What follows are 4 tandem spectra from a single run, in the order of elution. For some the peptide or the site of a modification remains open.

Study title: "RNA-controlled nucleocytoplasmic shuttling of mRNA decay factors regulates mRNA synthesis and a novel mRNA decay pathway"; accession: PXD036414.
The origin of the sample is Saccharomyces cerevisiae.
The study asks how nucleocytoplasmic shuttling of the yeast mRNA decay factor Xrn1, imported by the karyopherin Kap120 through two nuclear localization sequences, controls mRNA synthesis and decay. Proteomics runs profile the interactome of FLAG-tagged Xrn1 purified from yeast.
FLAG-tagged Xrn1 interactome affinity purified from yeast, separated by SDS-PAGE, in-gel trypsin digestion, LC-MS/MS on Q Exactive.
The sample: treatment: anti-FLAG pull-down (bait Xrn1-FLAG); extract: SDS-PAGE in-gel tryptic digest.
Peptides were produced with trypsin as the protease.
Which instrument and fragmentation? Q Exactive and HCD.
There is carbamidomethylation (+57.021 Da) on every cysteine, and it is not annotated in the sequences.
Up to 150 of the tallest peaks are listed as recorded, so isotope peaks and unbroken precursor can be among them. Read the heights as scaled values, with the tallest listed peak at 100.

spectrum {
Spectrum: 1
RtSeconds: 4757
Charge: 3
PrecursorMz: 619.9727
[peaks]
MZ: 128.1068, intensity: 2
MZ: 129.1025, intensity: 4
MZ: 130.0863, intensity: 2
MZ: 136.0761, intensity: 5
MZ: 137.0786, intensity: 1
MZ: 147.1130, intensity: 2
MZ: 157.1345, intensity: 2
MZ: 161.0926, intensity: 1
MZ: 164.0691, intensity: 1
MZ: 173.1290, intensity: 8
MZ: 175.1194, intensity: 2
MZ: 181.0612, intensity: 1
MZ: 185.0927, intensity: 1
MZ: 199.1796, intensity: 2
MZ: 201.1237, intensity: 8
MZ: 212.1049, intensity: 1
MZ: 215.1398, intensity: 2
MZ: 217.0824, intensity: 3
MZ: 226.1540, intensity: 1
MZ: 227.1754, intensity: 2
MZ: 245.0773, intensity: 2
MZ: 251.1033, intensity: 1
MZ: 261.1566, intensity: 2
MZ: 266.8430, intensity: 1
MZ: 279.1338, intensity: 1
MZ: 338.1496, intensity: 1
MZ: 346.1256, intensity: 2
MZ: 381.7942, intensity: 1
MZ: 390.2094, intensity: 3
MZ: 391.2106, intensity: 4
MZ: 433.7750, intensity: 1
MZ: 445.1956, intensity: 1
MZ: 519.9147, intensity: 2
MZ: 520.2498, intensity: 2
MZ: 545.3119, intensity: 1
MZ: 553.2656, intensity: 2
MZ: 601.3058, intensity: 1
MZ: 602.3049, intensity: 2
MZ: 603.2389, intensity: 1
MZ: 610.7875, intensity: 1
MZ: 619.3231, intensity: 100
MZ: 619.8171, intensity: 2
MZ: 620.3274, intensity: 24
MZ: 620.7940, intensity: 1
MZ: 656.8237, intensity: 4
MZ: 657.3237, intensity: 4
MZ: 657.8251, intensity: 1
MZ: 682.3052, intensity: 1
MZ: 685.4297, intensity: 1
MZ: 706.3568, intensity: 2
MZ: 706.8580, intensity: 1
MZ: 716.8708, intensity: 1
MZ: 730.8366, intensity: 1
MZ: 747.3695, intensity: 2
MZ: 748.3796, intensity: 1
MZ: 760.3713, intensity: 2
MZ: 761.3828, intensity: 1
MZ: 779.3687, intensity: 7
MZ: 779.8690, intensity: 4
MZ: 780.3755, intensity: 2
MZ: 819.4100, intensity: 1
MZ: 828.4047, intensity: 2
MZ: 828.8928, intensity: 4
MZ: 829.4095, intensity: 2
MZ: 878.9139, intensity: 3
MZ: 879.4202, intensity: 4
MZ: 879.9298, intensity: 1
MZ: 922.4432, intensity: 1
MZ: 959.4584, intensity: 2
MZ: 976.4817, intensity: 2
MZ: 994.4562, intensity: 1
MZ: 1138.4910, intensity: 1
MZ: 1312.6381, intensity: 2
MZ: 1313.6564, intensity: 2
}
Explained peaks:
- 147.11: y1 +K
- 261.16: y2 +N
- 553.27: y4 +YE
- 682.31: y5 +E
- 1312.64: y10
- 656.82: y10++
- 706.36: y11++ +V
- 828.40: y13++ +DE
- 878.91: y14++ +T
- 201.12: b2 +VT
- 445.20: b4 +DE
- 129.10: y1-H2O
- 130.09: y1-NH3
- 173.13: a2
- 346.13: int(TDE)
- 136.08: Y immonium
- 137.08: Y immonium M+1
- 657.32: y10++ M+1
- 657.83: y10++ M+2
- 706.86: y11++ M+1
- 879.42: y14++ M+1
- 879.93: y14++ M+2
Call: VTDEVPKEYLEYENK at M+2 (confident, 99%)
Matched intensity: 23% | Protein match: E3 ubiquitin-protein ligase listerin (RKR1, Q04781) | Species: Saccharomyces cerevisiae

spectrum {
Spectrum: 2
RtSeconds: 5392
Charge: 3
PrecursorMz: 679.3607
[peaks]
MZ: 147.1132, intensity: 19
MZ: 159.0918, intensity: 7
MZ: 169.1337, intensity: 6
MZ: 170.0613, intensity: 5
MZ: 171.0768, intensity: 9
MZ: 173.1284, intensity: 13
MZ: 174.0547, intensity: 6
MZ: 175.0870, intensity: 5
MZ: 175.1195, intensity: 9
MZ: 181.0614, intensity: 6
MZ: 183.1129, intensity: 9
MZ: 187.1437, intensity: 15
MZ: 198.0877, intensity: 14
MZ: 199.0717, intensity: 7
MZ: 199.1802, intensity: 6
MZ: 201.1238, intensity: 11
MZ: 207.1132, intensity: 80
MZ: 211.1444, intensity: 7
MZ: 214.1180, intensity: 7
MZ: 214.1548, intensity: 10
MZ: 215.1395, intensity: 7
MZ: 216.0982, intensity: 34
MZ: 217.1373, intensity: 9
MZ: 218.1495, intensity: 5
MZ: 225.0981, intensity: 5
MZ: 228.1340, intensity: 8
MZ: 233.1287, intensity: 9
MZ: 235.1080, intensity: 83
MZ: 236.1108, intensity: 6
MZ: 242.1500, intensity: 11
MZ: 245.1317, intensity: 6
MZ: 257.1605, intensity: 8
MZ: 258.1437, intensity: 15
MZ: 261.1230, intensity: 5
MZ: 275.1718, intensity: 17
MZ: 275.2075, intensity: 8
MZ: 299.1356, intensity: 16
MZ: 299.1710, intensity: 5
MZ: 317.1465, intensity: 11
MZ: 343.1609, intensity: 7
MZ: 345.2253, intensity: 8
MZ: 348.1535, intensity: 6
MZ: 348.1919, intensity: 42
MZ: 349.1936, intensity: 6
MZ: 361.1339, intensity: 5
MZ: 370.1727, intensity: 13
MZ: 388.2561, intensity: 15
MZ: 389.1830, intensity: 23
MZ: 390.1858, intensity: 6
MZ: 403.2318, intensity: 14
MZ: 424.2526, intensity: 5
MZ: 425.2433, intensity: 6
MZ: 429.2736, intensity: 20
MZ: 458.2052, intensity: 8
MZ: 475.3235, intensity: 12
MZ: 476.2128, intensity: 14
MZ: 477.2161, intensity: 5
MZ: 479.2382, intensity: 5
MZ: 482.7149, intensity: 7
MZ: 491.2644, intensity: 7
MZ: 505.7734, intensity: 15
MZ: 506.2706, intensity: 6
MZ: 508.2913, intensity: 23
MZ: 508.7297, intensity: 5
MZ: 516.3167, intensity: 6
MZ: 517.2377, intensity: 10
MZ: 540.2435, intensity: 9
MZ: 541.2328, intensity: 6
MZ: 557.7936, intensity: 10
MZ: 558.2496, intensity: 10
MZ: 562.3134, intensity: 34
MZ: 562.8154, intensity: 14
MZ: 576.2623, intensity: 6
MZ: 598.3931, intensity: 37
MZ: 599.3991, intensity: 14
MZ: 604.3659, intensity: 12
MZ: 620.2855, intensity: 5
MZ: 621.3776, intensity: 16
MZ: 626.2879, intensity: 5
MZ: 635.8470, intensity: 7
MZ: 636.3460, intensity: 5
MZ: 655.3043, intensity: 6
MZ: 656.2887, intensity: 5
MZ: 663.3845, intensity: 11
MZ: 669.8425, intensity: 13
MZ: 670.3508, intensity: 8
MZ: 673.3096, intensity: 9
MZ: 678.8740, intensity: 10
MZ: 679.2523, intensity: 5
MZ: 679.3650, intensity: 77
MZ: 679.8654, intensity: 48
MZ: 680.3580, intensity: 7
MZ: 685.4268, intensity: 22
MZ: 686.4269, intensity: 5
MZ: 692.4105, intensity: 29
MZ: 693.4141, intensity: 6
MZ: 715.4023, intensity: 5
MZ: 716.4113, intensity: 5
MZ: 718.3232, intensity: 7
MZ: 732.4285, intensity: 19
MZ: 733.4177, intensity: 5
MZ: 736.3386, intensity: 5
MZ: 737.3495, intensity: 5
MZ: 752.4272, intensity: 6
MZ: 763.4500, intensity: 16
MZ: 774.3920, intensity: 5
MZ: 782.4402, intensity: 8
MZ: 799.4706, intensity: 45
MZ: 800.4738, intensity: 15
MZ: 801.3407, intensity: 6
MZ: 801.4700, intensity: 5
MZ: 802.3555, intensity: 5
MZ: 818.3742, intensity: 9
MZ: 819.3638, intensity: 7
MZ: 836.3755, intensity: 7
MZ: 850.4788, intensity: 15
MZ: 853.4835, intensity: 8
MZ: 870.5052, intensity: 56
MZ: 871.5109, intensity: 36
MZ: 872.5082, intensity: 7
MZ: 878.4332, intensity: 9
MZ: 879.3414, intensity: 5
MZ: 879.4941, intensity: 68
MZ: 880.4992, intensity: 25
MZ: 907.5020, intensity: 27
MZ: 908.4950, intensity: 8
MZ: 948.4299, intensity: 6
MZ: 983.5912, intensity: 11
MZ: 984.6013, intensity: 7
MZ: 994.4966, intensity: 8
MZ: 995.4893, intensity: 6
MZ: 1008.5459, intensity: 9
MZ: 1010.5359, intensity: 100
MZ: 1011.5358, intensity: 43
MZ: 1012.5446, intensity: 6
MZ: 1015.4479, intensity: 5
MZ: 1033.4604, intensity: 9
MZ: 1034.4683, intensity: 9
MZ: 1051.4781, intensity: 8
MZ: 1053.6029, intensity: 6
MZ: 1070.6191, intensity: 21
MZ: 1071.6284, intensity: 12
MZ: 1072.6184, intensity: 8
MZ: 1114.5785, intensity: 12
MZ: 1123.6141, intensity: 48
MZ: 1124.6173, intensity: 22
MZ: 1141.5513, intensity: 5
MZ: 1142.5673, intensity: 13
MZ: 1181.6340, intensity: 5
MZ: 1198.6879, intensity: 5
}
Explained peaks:
- 147.11: y1 +K
- 275.17: y2 +Q
- 388.26: y3 +I
- 598.39: y5 +PL
- 685.43: y6 +S
- 799.47: y7 +N
- 870.51: y8 +A
- 983.59: y9 +L
- 1070.62: y10 +S
- 1198.69: y11 +Q
- 216.10: b2 +TN
- 317.15: b3 +T
- 576.26: b6 +ATS
- 673.31: b7 +P
- 836.38: b8 +Y
- 1051.48: b10 +QS
- 257.16: y2-H2O
- 258.14: y2-NH3
- 782.44: y7-NH3
- 853.48: y8-NH3
- 1053.60: y10-NH3
- 198.09: b2-H2O
- 199.07: b2-NH3
- 299.14: b3-H2O
- 370.17: b4-H2O
- 558.25: b6-H2O
- 655.30: b7-H2O
- 656.29: b7-NH3
- 818.37: b8-H2O
- 1033.46: b10-H2O
- 299.17: int(LAN)
- 348.15: int(SPY)
- 389.18: int(PYQ)
- 476.21: int(SPYQ)
- 390.19: int(PYQ) M+1
- 477.22: int(SPYQ) M+1
- 599.40: y5 M+1
- 686.43: y6 M+1
- 800.47: y7 M+1
- 801.47: y7 M+2
- 871.51: y8 M+1
- 872.51: y8 M+2
- 984.60: y9 M+1
- 1034.47: b10-H2O M+1
- 1071.63: y10 M+1
Call: TNTATSPYQSLANSPLIQK at M+2 (confident, 99%)
Matched intensity: 30% | Protein match: Anaphase-promoting complex subunit CDC16 (CDC16, P09798) | Species: Saccharomyces cerevisiae

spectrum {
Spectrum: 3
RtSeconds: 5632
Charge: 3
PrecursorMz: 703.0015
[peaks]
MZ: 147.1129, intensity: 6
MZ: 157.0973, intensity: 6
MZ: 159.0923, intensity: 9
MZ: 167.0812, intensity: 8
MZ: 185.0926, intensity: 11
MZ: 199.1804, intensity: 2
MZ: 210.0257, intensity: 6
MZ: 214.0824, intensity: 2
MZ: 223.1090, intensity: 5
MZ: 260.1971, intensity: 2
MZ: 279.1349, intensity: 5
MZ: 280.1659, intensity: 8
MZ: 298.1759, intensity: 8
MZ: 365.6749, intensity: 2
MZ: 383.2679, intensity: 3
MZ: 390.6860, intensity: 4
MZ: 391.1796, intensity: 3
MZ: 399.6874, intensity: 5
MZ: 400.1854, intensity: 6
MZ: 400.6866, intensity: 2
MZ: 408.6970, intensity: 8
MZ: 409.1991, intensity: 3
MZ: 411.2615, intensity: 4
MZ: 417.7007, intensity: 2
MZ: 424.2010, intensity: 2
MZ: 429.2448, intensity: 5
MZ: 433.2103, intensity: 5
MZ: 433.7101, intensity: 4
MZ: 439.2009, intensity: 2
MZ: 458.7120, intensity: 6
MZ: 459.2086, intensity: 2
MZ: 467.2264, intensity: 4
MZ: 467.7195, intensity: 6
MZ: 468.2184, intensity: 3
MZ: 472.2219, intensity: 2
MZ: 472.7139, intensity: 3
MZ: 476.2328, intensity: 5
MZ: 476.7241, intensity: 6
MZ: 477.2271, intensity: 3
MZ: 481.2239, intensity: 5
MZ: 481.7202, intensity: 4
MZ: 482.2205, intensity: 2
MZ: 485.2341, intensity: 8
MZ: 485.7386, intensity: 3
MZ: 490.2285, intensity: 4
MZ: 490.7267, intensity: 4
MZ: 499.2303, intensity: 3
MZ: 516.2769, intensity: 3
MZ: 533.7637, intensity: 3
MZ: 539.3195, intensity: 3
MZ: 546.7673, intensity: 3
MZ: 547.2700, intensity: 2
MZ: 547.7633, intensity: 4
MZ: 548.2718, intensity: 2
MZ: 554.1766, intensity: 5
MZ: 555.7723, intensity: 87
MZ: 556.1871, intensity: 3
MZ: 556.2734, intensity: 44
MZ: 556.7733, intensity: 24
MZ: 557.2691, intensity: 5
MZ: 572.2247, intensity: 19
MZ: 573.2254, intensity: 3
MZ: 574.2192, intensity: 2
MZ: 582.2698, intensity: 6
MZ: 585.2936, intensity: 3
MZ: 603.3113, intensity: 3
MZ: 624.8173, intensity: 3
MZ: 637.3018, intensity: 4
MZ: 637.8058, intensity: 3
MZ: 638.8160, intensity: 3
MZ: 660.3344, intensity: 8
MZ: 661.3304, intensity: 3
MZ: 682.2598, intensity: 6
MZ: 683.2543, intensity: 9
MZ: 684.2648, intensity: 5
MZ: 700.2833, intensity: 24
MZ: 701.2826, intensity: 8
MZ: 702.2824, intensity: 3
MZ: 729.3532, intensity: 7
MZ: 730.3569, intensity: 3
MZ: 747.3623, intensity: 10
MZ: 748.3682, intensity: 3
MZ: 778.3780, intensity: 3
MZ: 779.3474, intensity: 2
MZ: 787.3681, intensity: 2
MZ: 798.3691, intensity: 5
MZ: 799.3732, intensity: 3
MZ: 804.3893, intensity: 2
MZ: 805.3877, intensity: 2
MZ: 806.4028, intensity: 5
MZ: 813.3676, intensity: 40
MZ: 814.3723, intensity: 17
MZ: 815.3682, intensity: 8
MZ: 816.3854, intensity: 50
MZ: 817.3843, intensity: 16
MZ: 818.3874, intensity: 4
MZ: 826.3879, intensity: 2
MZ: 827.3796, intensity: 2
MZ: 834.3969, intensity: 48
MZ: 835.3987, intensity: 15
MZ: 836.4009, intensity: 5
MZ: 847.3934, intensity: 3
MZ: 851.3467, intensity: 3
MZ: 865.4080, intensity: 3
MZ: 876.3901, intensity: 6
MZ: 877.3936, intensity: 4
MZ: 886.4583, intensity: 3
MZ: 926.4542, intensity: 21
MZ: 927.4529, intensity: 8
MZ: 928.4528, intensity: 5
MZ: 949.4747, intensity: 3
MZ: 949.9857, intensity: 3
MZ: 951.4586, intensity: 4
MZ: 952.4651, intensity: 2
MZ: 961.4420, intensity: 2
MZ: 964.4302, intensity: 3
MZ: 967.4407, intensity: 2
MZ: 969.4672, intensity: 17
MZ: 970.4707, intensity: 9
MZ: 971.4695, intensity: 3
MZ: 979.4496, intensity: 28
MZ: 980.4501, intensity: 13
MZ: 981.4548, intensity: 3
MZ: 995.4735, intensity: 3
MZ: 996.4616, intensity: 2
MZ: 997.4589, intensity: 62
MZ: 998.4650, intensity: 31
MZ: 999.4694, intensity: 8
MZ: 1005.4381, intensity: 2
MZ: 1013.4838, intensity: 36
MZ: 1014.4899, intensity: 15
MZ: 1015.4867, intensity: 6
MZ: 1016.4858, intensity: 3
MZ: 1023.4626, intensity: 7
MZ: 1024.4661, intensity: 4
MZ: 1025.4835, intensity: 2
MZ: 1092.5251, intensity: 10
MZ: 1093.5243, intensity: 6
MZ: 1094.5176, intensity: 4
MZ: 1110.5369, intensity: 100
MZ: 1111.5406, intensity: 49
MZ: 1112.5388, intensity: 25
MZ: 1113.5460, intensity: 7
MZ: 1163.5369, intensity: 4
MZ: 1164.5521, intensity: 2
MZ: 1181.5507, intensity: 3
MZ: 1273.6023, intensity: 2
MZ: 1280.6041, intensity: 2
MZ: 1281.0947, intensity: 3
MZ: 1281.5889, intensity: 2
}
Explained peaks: no assignments
Call: unidentified

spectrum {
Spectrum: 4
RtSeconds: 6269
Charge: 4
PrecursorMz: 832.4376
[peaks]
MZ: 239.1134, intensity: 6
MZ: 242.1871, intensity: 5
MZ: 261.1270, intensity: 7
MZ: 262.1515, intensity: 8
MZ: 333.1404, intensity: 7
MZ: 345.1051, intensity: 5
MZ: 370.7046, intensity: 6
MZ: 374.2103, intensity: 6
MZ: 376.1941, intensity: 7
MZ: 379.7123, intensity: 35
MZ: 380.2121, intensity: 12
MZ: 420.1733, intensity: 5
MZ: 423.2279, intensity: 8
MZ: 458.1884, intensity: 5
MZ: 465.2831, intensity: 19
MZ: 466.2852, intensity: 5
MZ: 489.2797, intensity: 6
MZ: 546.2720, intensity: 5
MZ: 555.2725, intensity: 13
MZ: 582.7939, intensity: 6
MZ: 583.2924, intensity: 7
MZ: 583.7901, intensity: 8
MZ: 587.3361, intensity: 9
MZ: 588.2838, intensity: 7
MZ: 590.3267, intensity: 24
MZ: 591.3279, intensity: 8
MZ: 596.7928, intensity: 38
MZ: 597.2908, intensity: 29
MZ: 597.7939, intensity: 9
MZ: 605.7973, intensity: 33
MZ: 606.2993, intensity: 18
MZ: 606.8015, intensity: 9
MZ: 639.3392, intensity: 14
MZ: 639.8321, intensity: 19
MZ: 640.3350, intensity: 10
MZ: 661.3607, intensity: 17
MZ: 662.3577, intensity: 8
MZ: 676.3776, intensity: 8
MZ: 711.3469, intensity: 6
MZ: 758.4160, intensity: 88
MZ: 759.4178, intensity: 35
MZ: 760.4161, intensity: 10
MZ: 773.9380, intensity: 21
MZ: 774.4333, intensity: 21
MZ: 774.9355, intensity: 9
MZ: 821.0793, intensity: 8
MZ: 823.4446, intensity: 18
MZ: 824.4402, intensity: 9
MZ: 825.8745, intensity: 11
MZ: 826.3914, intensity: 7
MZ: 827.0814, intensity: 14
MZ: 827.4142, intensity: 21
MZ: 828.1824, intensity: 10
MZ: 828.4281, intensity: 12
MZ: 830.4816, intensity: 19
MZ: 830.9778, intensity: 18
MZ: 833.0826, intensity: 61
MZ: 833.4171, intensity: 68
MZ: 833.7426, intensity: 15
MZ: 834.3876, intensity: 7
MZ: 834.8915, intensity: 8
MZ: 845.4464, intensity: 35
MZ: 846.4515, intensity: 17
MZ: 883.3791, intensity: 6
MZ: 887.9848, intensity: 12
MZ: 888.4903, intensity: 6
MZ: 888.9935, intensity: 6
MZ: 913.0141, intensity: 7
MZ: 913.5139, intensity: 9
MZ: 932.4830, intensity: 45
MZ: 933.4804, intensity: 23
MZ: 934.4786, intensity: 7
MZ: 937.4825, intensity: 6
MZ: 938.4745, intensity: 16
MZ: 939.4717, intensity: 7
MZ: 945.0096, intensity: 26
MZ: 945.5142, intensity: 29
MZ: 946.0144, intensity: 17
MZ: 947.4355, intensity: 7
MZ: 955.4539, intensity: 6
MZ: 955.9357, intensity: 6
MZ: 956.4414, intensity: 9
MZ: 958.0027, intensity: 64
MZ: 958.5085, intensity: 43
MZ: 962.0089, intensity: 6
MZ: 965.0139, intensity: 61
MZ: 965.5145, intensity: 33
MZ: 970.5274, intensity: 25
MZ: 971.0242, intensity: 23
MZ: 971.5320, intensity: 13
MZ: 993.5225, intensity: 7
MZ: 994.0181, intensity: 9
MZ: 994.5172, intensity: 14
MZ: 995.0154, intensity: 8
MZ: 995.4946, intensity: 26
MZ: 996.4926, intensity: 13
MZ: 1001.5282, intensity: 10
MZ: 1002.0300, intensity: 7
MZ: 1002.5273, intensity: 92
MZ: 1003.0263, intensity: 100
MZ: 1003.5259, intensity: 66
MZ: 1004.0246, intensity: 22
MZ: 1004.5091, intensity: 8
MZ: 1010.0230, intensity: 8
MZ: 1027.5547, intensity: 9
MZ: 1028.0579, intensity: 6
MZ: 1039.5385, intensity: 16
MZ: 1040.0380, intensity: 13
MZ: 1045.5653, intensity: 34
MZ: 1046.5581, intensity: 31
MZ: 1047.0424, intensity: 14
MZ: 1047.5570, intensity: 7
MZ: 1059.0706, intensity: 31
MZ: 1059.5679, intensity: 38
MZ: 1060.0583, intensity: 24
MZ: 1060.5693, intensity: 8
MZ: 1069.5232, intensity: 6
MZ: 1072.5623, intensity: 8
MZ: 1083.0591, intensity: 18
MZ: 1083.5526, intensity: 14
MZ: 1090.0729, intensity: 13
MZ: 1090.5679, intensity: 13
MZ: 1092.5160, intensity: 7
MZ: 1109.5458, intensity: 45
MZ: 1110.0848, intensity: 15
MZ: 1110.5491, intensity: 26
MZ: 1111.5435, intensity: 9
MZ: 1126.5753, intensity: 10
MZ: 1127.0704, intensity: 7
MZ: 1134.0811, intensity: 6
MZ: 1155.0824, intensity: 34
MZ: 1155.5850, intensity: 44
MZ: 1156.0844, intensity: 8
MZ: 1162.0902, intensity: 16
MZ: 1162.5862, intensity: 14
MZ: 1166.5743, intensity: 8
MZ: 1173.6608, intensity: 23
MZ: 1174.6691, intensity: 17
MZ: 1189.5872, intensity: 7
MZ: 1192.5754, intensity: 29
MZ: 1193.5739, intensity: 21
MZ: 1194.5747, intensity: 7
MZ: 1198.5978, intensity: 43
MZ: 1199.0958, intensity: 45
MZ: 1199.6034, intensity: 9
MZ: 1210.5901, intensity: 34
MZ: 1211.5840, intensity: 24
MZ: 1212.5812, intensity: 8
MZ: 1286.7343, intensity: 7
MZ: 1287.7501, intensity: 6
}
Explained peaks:
- 262.15: y2 +SR
- 376.19: y3 +N
- 489.28: y4 +L
- 590.33: y5 +T
- 661.36: y6 +A
- 758.42: y7 +P
- 379.71: y7++
- 845.45: y8 +S
- 423.23: y8++
- 932.48: y9 +S
- 1045.57: y10 +L
- 1173.66: y11 +K
- 587.34: y11++
- 1286.73: y12 +I
- 773.94: y14++ +M[Oxidation]L
- 830.48: y15++ +I
- 887.98: y16++ +D
- 945.01: y17++ +N
- 1002.53: y18++ +D
- 1059.07: y19++ +L
- 465.28: b4
- 676.38: b6 +PN
- 823.44: b7 +F
- 938.47: b8 +N[Deamidated]
- 995.49: b9 +G
- 1109.55: b10 +N
- 555.27: b10++
- 1210.59: b11 +T
- 605.80: b11++
- 834.39: b15++
- 370.70: y7-H2O++
- 828.43: y8-NH3
- 1027.55: y10-H2O
- 913.01: y17-CH4SO++
- 970.53: y18-CH4SO++
- 993.52: y18-H2O++
- 1092.52: b10-NH3
- 546.27: b10-H2O++
- 1192.58: b11-H2O
- 596.79: b11-H2O++
- 711.35: b13-NH3++
- 825.87: b15-NH3++
- 955.94: b17-NH3++
- 828.18: p-NH3++++
- 239.11: int(TH)
- 242.19: int(IK)
- 261.13: int(IM[Oxidation])
- 345.11: int(DND)
- 374.21: int(IM[Oxidation]L)
- 458.19: int(LDND)
- 380.21: y7++ M+1
- 466.29: b4 M+1
- 591.33: y5 M+1
- 597.29: b11-H2O++ M+1
- 597.79: b11-H2O++ M+2
- 606.30: b11++ M+1
- 606.80: b11++ M+2
- 759.42: y7 M+1
- 760.42: y7 M+2
- 774.43: y14++ M+1
- 774.94: y14++ M+2
- 830.98: y15++ M+1
- 834.89: b15++ M+1
- 846.45: y8 M+1
- 888.49: y16++ M+1
- 888.99: y16++ M+2
- 913.51: y17-CH4SO++ M+1
- 933.48: y9 M+1
- 934.48: y9 M+2
- 939.47: b8 M+1
- 945.51: y17++ M+1
- 946.01: y17++ M+2
- 956.44: b17-NH3++ M+1
- 971.02: y18-CH4SO++ M+1
- 971.53: y18-CH4SO++ M+2
- 994.02: y18-H2O++ M+1
- 994.52: y18-H2O++ M+2
- 995.02: y18-H2O++ M+3
- 996.49: b9 M+1
- 1003.03: y18++ M+1
- 1003.53: y18++ M+2
- 1004.02: y18++ M+3
- 1059.57: y19++ M+1
- 1110.55: b10 M+1
- 1111.54: b10 M+2
- 1174.67: y11 M+1
- 1193.57: b11-H2O M+1
- 1194.57: b11-H2O M+2
- 1211.58: b11 M+1
- 1212.58: b11 M+2
Call: IITHPNFN[Deamidated]GNTLDNDIM[Oxidation]LIKLSSPATLNSR (confident, 98%)
Matched intensity: 63% | Protein match: Trypsin (P00761) | Species: Sus scrofa